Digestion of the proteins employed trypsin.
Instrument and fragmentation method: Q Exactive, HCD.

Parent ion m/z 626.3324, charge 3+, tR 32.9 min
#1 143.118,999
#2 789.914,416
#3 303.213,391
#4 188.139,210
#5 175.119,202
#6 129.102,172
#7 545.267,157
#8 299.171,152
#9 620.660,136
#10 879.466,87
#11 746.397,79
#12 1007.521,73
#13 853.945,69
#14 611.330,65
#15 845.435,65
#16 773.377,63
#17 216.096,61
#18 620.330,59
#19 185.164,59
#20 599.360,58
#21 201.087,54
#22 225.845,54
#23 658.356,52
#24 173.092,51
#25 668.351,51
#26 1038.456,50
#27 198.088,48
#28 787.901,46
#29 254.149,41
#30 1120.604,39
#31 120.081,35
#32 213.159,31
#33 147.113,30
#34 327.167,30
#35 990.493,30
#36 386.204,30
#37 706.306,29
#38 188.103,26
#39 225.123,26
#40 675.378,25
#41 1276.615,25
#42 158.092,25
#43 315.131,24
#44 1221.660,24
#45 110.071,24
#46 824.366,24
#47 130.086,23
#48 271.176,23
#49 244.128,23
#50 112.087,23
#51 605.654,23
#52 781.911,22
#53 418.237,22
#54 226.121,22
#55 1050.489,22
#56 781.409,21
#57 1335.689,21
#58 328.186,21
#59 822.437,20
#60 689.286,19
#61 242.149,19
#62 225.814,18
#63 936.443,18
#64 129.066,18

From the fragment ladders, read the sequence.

Precursor: m/z 626.3324; charge: 3+; neutral mass: 1875.975 Da.

y ions, from the C-terminus, starting at water plus a proton (19.018):
y1 175.119: +156.101 = R
y2 303.213: +128.094 = K
y3 418.237: +115.024 = D
y5 675.378: +257.141 = maybe E + K, or R + T; order not shown
y6 822.437: +147.059 = F
y7 879.466: +57.029 = G
y8 1007.521: +128.055 = Q
y9 1120.604: +113.083 = L/I
y10 1221.660: +101.056 = T
y11 1335.689: +114.029 = N
Mass difference, last y ion to MH+: 541.29 = a gap (residues unknown)

b series, read from the N-terminus, starting from a proton (1.007):
b(n) 299.171: +298.164 = a gap (residues unknown)
b(n) 386.204: +87.033 = S

Between the cleavages of b 386.204 and y 1335.689, by the precursor mass: 156.10 = maybe R, or G + V; order not shown

That gives {298.164}S{156.10}NTLQGF{257.141}DKR; these steps do not settle the rest. Read L as L or I.

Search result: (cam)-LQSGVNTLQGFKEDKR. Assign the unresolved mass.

- (cam)-LQ: calculated 298.164, observed 298.164
- GV: calculated 156.090, observed 156.10
- KE: calculated 257.138, observed 257.141
The whole peptide comes to 1875.980 Da, against 1875.975 measured.

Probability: 85%
Matched peaks: 112.087 -> immonium R-NH3, 120.081 -> immonium F, 143.118 -> a1, 158.092 -> y1-NH3, 175.119 -> y1, 188.103 -> int(QS-CO), 198.088 -> int(QS-H2O), 216.096 -> int(QS), 242.149 -> int(LQ), 244.128 -> int(DK), 271.176 -> a2, 299.171 -> b2, 303.213 -> y2, 386.204 -> b3, 418.237 -> y3, 611.330 -> y10++, 620.330 -> prec-H2O+++, 620.660 -> prec-NH3+++, 658.356 -> y5-NH3, 668.351 -> y11++, 675.378 -> y5, 746.397 -> y13++, 781.409 -> y14-NH3++, 781.911 -> y14-NH3++ M+1, 787.901 -> b14++, 789.914 -> y14++, 822.437 -> y6, 845.435 -> y15-NH3++, 853.945 -> y15++, 879.466 -> y7, 990.493 -> y8-NH3, 1007.521 -> y8, 1120.604 -> y9, 1221.660 -> y10, 1335.689 -> y11